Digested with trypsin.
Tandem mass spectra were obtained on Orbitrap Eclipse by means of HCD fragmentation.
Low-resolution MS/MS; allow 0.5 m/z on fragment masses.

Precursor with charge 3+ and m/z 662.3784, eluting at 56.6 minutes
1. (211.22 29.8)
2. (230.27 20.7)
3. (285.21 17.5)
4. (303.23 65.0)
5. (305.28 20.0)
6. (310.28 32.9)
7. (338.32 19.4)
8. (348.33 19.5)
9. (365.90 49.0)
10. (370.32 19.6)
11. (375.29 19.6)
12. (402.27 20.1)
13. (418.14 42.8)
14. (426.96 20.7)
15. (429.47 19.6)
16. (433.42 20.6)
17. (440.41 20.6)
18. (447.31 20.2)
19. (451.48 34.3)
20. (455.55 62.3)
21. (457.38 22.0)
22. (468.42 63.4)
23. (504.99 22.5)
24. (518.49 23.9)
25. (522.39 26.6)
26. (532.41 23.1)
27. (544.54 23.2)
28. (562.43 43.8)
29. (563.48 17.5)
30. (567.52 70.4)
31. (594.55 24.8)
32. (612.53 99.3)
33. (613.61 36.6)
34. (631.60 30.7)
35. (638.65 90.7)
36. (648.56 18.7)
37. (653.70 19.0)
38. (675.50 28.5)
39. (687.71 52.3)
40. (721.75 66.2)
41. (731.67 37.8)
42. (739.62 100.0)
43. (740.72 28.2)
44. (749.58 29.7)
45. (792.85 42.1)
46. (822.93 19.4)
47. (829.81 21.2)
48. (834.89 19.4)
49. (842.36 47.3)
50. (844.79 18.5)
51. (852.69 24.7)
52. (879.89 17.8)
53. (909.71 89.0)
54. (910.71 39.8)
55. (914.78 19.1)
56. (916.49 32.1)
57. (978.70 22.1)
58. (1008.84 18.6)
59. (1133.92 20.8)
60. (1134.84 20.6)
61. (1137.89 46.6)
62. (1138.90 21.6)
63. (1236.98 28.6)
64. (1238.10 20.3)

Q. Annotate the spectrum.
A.
y2 +FH: 303.23
y3 +V: 402.27
y5 +PL: 612.53
y6 +H: 749.58
b1 +(tmtpro)-Y: 468.42
b3 +VA: 638.65
b4 +T: 739.62
b5 +L: 852.69
b6 +G: 909.71
b7 +V: 1008.84
b7++: 504.99
b8 +E: 1137.89
b9 +V: 1236.98
b10++ +H: 687.71
b12++ +PL: 792.85
b13++ +V: 842.36
y5-H2O: 594.55
a1: 440.41
b2 or y10++: 567.52
y5 iso1: 613.61
b4 iso1: 740.72
b6 iso1: 910.71
b8 iso1: 1138.90
b9 iso1: 1238.10

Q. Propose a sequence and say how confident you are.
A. (tmtpro)-YVATLGVEVHPLVFH
P(correct): 99%
Close rivals: nothing close

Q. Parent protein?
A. GTP-binding nuclear protein Ran (Ran, P62827), residues 39 to 53.